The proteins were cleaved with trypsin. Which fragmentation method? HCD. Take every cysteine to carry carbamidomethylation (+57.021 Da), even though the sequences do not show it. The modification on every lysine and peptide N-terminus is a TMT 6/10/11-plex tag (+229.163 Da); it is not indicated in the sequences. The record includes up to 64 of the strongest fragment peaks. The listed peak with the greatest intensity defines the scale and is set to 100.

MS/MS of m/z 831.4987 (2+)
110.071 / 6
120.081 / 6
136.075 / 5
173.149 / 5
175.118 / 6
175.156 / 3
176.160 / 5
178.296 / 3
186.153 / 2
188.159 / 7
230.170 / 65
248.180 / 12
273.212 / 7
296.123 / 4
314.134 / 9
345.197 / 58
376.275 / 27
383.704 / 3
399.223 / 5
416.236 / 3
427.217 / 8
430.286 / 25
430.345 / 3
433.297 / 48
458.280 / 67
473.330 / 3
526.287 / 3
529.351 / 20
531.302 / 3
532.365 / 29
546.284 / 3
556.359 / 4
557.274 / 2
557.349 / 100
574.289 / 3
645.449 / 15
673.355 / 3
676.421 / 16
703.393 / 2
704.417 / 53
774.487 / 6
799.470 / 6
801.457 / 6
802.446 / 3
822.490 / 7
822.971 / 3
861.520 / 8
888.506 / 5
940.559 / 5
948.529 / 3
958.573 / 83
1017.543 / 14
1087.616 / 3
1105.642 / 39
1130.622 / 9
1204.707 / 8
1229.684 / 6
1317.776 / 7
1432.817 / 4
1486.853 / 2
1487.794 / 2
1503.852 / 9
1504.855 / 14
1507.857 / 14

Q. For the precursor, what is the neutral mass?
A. 1660.983 Da, the result of (m/z minus 1.00728) times 2.

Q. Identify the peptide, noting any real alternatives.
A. DLVFPSEIVGK (high)

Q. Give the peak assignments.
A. {"imm F": 120.081, "intact tag": 230.170, "internal PSE-18": 296.123, "internal PSE": 314.134, "b1": 345.197, "y1": 376.275, "internal EIVG": 399.223, "internal PSEI": 427.217, "a2": 430.286, "y2": 433.297, "b2": 458.280, "internal PSEIV": 526.287, "a3": 529.351, "y3": 532.365, "b3": 557.349, "y4": 645.449, "a4": 676.421, "b4": 704.417, "y5": 774.487, "p-18^2": 822.490, "y6": 861.520, "b6": 888.506, "y7-18": 940.559, "y7": 958.573, "b7": 1017.543, "y8": 1105.642, "b8": 1130.622, "y9": 1204.707, "b9": 1229.684}